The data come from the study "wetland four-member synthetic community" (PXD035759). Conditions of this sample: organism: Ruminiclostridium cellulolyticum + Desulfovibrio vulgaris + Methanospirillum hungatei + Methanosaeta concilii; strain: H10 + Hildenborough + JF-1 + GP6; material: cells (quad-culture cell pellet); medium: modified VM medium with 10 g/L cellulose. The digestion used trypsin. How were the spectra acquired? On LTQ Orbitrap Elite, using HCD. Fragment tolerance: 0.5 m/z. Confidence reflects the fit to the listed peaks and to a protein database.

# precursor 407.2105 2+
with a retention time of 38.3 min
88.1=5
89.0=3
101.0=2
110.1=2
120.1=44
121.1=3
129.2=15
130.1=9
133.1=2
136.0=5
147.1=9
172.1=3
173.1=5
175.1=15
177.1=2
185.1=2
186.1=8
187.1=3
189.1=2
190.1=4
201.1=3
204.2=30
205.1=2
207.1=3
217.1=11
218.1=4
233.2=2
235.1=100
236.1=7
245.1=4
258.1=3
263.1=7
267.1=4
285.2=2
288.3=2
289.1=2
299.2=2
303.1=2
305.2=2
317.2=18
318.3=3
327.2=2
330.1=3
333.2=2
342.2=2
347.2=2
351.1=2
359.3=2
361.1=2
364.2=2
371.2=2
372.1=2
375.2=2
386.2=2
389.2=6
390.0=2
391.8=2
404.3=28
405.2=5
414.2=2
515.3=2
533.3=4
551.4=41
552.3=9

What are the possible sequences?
{"DFFSLGK": "99%"}

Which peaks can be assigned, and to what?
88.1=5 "a1"
89.0=3 "?"
101.0=2 "?"
110.1=2 "?"
120.1=44 "imm(F)"
121.1=3 "?"
129.2=15 "y1-H2O"
130.1=9 "?"
133.1=2 "?"
136.0=5 "?"
147.1=9 "y1"
172.1=3 "?"
173.1=5 "?"
175.1=15 "?"
177.1=2 "?"
185.1=2 "?"
186.1=8 "y2-H2O"
187.1=3 "?"
189.1=2 "?"
190.1=4 "?"
201.1=3 "?"
204.2=30 "y2"
205.1=2 "?"
207.1=3 "?"
217.1=11 "?"
218.1=4 "?"
233.2=2 "?"
235.1=100 "a2"
236.1=7 "?"
245.1=4 "b2-H2O"
258.1=3 "?"
263.1=7 "b2"
267.1=4 "?"
285.2=2 "?"
288.3=2 "?"
289.1=2 "?"
299.2=2 "?"
303.1=2 "?"
305.2=2 "?"
317.2=18 "y3"
318.3=3 "?"
327.2=2 "?"
330.1=3 "?"
333.2=2 "?"
342.2=2 "?"
347.2=2 "?"
351.1=2 "?"
359.3=2 "?"
361.1=2 "?"
364.2=2 "?"
371.2=2 "?"
372.1=2 "?"
375.2=2 "?"
386.2=2 "?"
389.2=6 "?"
390.0=2 "?"
391.8=2 "?"
404.3=28 "y4"
405.2=5 "y4 isotope"
414.2=2 "?"
515.3=2 "?"
533.3=4 "y5-H2O"
551.4=41 "y5"
552.3=9 "y5 isotope"